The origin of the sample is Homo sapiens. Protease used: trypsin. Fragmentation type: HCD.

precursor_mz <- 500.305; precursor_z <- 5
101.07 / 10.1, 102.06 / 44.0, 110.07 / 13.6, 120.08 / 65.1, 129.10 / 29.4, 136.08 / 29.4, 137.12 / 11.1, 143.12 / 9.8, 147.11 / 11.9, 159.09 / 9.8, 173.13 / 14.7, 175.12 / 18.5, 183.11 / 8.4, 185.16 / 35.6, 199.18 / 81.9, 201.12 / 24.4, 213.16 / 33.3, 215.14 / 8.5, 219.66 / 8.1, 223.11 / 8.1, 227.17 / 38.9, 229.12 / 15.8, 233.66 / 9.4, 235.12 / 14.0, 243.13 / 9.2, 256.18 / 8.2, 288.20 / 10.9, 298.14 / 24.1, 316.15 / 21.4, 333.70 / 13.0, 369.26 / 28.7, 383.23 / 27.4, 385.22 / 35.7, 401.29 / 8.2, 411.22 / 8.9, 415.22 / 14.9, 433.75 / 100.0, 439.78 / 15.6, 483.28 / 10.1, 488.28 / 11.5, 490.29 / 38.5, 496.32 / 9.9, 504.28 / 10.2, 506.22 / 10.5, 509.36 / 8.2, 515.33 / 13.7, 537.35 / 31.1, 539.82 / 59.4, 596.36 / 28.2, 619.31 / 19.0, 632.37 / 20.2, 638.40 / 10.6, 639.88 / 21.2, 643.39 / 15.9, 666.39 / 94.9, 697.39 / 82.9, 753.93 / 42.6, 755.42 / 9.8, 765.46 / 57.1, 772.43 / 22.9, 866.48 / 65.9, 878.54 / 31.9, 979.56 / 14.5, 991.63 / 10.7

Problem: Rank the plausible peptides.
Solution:
  VRIPAEVLILN(deam)SIVLPHKELSR (99%)

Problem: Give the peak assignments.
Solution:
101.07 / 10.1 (unknown), 102.06 / 44.0 (imm E), 110.07 / 13.6 (imm H), 120.08 / 65.1 (b2-NH3²⁺), 129.10 / 29.4 (unknown), 136.08 / 29.4 (unknown), 137.12 / 11.1 (unknown), 143.12 / 9.8 (unknown), 147.11 / 11.9 (unknown), 159.09 / 9.8 (unknown), 173.13 / 14.7 (int SI-CO), 175.12 / 18.5 (y1), 183.11 / 8.4 (int SI-H2O), 185.16 / 35.6 (int VL-CO), 199.18 / 81.9 (int LI-CO), 201.12 / 24.4 (int SI), 213.16 / 33.3 (int VL), 215.14 / 8.5 (int EL-CO), 219.66 / 8.1 (unknown), 223.11 / 8.1 (unknown), 227.17 / 38.9 (int LI), 229.12 / 15.8 (int EV), 233.66 / 9.4 (b4²⁺), 235.12 / 14.0 (int PH), 243.13 / 9.2 (int EL), 256.18 / 8.2 (b2), 288.20 / 10.9 (unknown), 298.14 / 24.1 (int PAE), 316.15 / 21.4 (int LN(deam)S), 333.70 / 13.0 (b6²⁺), 369.26 / 28.7 (b3), 383.23 / 27.4 (b7²⁺), 385.22 / 35.7 (y6²⁺), 401.29 / 8.2 (unknown), 411.22 / 8.9 (int IPAE), 415.22 / 14.9 (int N(deam)SIV), 433.75 / 100.0 (y7²⁺), 439.78 / 15.6 (b8²⁺), 483.28 / 10.1 (unknown), 488.28 / 11.5 (unknown), 490.29 / 38.5 (y8²⁺), 496.32 / 9.9 (b9²⁺), 504.28 / 10.2 (y4), 506.22 / 10.5 (unknown), 509.36 / 8.2 (a5), 515.33 / 13.7 (unknown), 537.35 / 31.1 (b5), 539.82 / 59.4 (y9²⁺), 596.36 / 28.2 (y10²⁺), 619.31 / 19.0 (unknown), 632.37 / 20.2 (y5), 638.40 / 10.6 (a6), 639.88 / 21.2 (y11²⁺), 643.39 / 15.9 (unknown), 666.39 / 94.9 (b6), 697.39 / 82.9 (y12²⁺), 753.93 / 42.6 (y13²⁺), 755.42 / 9.8 (unknown), 765.46 / 57.1 (b7), 772.43 / 22.9 (unknown), 866.48 / 65.9 (y7), 878.54 / 31.9 (b8), 979.56 / 14.5 (y8), 991.63 / 10.7 (b9)

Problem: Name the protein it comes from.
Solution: Mannose-1-phosphate guanylyltransferase regulatory subunit alpha (GMPPA, Q96IJ6), residues 391 to 412.